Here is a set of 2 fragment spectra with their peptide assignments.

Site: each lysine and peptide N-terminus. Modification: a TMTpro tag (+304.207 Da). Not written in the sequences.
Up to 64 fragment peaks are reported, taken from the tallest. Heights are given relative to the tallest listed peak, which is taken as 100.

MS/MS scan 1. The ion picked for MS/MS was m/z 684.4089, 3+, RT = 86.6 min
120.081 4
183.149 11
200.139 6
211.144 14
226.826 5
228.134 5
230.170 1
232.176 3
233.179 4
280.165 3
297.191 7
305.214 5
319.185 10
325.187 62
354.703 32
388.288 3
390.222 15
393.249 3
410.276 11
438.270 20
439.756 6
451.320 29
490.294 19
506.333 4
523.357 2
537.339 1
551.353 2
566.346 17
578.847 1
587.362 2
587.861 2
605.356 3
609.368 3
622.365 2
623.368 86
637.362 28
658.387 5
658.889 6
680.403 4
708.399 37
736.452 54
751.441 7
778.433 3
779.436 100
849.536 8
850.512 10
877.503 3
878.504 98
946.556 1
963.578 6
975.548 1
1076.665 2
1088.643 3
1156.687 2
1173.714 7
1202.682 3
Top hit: GQFAAVPLNILGDK (confidence 0.99)
Modifications: only the fixed ones | Elemental formula: C82[13C]14H157N19[15N]4O25 | Calculated mass: 2050.2072 Da | Precursor mass error: -1.1 ppm | Backbone bonds with an ion: 12 of 13
Annotation: 451.32 y_1+, 566.35 y_2+, 623.37 y_3+, 736.45 y_4+, 849.54 y_5+, 963.58 y_6+, 1076.67 y_7+, 1173.71 y_8+, 587.36 y_8++, 490.29 b_2+, 637.36 b_3+, 708.40 b_4+, 779.44 b_5+, 878.50 b_6+, 1088.64 b_8+, 1202.68 b_9+, 605.36 y_3-H2O+, 946.56 y_6-NH3+, 1156.69 y_8-NH3+, 578.85 y_8-NH3++, 609.37 a_3+, 680.40 a_4+, 751.44 a_5+, 850.51 a_6+, 183.15 int. PL-CO, 200.14 int. LN-CO, 211.14 int. PL, 228.13 int. LN, 325.19 int. PLN, 438.27 int. PLNI, 551.35 int. PLNIL, 120.08 F immonium, 305.21 tag ion, 587.86 y_8++ M+1

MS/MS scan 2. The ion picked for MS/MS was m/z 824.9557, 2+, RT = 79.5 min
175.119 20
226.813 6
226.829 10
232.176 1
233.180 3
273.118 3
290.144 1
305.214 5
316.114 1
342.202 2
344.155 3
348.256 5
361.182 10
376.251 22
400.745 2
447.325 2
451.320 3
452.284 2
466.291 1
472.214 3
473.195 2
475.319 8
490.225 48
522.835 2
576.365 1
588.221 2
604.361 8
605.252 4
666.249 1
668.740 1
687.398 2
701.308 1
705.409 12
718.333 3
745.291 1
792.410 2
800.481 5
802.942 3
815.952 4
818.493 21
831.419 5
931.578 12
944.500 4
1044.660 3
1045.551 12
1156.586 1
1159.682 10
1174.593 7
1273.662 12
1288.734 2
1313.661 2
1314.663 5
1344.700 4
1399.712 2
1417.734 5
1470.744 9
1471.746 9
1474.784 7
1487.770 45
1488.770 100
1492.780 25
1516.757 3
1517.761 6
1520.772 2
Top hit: AVETLILDEADR (confidence 0.99)
Modifications: only the fixed ones | Elemental formula: C65[13C]7H122N16[15N]2O25 | Calculated mass: 1647.9004 Da | Precursor mass error: -2.2 ppm | Backbone bonds with an ion: 11 of 11
Annotation: 175.12 y_1+, 290.14 y_2+, 361.18 y_3+, 490.23 y_4+, 605.25 y_5+, 718.33 y_6+, 831.42 y_7+, 944.50 y_8+, 1045.55 y_9+, 1174.59 y_10+, 1273.66 y_11+, 376.25 b_1+, 475.32 b_2+, 604.36 b_3+, 705.41 b_4+, 818.49 b_5+, 931.58 b_6+, 1044.66 b_7+, 1159.68 b_8+, 1288.73 b_9+, 1474.78 b_11+, 273.12 y_2-NH3+, 344.16 y_3-NH3+, 472.21 y_4-H2O+, 473.20 y_4-NH3+, 588.22 y_5-NH3+, 701.31 y_6-NH3+, 1156.59 y_10-H2O+, 687.40 b_4-H2O+, 800.48 b_5-H2O+, 348.26 a_1+, 447.33 a_2+, 576.37 a_3+, 815.95 precursor-H2O++, 316.11 int. DEA, 342.20 int. ILD, 305.21 tag ion

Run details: Protein cleavage by trypsin. Mass spectrometer: Orbitrap Fusion Lumos.